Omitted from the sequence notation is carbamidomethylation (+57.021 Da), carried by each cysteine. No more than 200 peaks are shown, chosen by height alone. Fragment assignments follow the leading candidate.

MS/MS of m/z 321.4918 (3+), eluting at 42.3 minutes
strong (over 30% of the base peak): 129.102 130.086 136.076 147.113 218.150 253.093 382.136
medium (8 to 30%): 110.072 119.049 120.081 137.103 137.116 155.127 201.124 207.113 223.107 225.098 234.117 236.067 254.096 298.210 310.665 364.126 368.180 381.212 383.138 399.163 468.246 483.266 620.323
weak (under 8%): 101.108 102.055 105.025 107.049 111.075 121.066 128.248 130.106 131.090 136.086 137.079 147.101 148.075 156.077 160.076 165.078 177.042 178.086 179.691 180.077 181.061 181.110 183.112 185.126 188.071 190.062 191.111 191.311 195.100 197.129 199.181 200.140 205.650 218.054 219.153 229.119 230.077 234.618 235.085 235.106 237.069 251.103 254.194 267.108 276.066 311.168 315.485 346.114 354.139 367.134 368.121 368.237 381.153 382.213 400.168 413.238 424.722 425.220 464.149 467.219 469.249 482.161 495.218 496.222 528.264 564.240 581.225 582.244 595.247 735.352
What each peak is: 147.11 [y1 +K], 218.15 [y2 +A], 381.21 [y3 +Y], 191.11 [y3++], 468.25 [y4 +S], 253.09 [b2 +DH], 382.14 [b3 +E], 495.22 [b4 +I], 129.10 [y1-H2O], 130.09 [y1-NH3], 200.14 [y2-H2O], 201.12 [y2-NH3], 235.09 [b2-H2O], 364.13 [b3-H2O], 564.24 [b5-H2O], 225.10 [a2], 354.14 [a3], 315.49 [prec-H2O+++], 207.11 [int YA-CO], 223.11 [int SY-CO], 235.11 [int YA], 251.10 [int SY], 267.11 [int HE], 101.11 [Imm-K], 102.06 [Imm-E], 110.07 [Imm-H], 136.08 [Imm-Y], 111.08 [Imm-H isotope], 130.11 [y1-H2O isotope], 131.09 [y1-NH3 isotope], 137.08 [Imm-Y isotope], 219.15 [y2 isotope], 254.10 [b2 isotope], 382.21 [y3 isotope], 383.14 [b3 isotope], 469.25 [y4 isotope], 496.22 [b4 isotope]
Leading candidate: DHEISYAK (prob. 99%)
Elemental formula: C42H63N11O15
Theoretical neutral mass: 961.4505 Da
Error: +3.2 ppm
Bond coverage: 6 of 7
Organism: Homo sapiens
Neutral mass: 961.454 Da
Order not fixed by the main ion series: D1-H2

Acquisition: Sample origin: Homo sapiens. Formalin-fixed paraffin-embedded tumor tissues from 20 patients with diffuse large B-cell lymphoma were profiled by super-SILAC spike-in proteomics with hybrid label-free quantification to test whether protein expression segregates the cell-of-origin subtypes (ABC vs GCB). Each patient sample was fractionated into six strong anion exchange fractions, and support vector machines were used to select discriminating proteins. Recorded for this sample: material: formalin-fixed paraffin-embedded tumor tissue; clinical group: diffuse large B-cell lymphoma; mixed: patient tumor and super-SILAC cell line standard; extract: tryptic peptides, strong anion exchange fractionation. Protease for the digest: trypsin. Ions fragmented via HCD.